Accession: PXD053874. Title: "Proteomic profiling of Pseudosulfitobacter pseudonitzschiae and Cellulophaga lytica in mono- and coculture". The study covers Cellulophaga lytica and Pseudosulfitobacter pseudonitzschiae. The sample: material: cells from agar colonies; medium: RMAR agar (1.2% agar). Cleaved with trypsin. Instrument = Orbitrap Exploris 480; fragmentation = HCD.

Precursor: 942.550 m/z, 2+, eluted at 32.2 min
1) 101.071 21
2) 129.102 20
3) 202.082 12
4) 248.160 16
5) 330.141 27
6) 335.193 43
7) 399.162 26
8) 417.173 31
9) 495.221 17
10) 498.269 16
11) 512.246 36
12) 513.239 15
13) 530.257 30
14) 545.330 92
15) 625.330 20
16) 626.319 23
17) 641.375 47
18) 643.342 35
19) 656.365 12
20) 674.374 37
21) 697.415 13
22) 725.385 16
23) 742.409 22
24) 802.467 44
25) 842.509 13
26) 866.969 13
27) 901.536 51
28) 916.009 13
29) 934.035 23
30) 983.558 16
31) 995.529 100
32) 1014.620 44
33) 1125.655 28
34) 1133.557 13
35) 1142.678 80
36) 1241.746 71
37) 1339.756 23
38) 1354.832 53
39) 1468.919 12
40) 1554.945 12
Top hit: SNQSLLVQIVKEPISTK 0.99
Modifications: none
Theoretical neutral mass: 1883.0728 Da
Intensity explained: 78%
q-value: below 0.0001
Protein: Ribonuclease, Rne/Rng family (Celly_1029, F0RE96)
Location: 118-134
Organism: Cellulophaga lytica
Neutral mass: 1883.085 Da
Stretches of unproven order: S1-N2, P13-I14, T16-K17
What each peak is: 545.330 y5, 1142.678 y10, 1241.746 y11, 1354.832 y12, 901.536 y8, 1014.620 y9, 802.467 y7, 335.193 y3, 674.374 y6, 512.246 b5-H2O, 643.342 b6, 417.173 b4, 530.257 b5, 1125.655 y10-NH3, 330.141 b3, 399.162 b4-H2O, 934.035 p-NH3^2, 1339.756 b12, 626.319 b6-NH3, 742.409 b7, 101.071 Q immonium, 129.102 y1-H2O, 625.330 b6-H2O, 248.160 y2, 725.385 b7-NH3, 983.558 b9, 656.365 y6-H2O, 1554.945 y14, 202.082 b2